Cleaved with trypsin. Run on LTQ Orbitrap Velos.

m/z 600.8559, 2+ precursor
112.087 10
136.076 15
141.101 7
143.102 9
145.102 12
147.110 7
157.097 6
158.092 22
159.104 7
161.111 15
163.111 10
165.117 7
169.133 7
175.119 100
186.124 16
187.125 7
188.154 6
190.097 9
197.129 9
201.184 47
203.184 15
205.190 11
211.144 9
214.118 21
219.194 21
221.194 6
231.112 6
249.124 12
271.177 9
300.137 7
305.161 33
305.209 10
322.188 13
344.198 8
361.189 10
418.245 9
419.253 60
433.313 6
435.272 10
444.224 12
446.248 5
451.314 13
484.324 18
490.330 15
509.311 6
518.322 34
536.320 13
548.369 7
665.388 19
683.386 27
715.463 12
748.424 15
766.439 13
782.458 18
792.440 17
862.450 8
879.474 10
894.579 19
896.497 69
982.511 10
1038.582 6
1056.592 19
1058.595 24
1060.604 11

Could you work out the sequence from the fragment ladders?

The precursor ion (m/z 600.8559, charge 2+) has a neutral mass of 1199.697 Da.

For the y series, read from the C-terminus and start from water plus a proton (19.018):
y1 175.119: +156.101 = R
y2 322.188: +147.069 = F
y3 435.272: +113.084 = L/I
y4 536.320: +101.048 = T
y5 683.386: +147.066 = F
y6 782.458: +99.072 = V
MH+ minus the last y ion: 418.25 = N with the terminal +304.21

Beginning at a proton (1.007), read the b ions from the N-terminus:
b1 419.253: +418.246 = N with the terminal +304.21
b2 518.322: +99.069 = V
b3 665.388: +147.066 = F
b4 766.439: +101.051 = T
MH+ less water exceeds the last b ion by 416.25, corresponding to residues not identified by this step

With a calculated mass of 1199.697 Da, (+304.21)-NVFTLFR is the matched peptide. The masses do not tell L from I, so that choice is not read from the ladders.

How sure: 0.99
Marked peaks: 112.087 is immonium R-NH3; 158.092 is y1-NH3; 175.119 is y1; 305.161 is y2-NH3; 322.188 is y2; 418.245 is y3-NH3; 419.253 is b1; 435.272 is y3; 490.330 is a2; 518.322 is b2; 536.320 is y4; 665.388 is b3; 683.386 is y5; 748.424 is b4-H2O; 766.439 is b4; 782.458 is y6